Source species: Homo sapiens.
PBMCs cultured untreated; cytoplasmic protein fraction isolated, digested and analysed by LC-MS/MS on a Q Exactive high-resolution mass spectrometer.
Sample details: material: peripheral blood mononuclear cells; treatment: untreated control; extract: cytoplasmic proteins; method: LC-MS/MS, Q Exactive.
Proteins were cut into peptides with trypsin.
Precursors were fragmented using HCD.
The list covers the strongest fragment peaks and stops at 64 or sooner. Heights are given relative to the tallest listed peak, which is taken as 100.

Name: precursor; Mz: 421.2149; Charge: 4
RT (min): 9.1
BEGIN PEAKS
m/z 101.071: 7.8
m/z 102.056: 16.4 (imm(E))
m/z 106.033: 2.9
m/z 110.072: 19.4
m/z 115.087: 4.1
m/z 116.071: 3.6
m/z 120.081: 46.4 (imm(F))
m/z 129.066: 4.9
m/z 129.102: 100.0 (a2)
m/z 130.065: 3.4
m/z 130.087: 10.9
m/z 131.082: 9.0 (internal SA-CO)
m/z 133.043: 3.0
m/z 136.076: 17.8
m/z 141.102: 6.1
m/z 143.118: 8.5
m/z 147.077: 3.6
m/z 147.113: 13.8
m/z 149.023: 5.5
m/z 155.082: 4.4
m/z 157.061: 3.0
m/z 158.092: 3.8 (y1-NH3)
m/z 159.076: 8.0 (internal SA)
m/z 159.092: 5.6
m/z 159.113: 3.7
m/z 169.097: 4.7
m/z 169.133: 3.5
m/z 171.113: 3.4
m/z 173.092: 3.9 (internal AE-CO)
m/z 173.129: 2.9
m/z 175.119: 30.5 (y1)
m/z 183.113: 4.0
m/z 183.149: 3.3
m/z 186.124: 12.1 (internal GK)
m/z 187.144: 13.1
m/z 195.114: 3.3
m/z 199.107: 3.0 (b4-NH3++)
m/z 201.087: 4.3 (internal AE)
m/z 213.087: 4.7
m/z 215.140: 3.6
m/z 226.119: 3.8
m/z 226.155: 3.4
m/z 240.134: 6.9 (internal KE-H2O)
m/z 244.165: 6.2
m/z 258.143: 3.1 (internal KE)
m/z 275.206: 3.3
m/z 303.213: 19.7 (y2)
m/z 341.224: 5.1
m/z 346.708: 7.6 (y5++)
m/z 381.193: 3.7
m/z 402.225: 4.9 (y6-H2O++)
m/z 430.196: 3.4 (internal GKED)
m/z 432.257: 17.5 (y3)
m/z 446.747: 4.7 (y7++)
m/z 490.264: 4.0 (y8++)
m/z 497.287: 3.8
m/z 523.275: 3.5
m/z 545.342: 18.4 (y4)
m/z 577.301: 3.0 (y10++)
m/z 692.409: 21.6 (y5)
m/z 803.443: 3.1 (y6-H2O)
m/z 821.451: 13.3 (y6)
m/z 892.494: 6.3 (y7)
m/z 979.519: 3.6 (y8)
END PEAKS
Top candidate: VGKEDSSSAEFLEKR
How sure: high
Not ruled out: none in contention
Molecular formula: C71H116N20O27; Calculated mass: 1680.8319 Da; Matched intensity: 64%; Source protein: Sorting nexin-1 (SNX1, Q13596); Location: 224-238; Species: Homo sapiens; Neutral mass: 1680.830 Da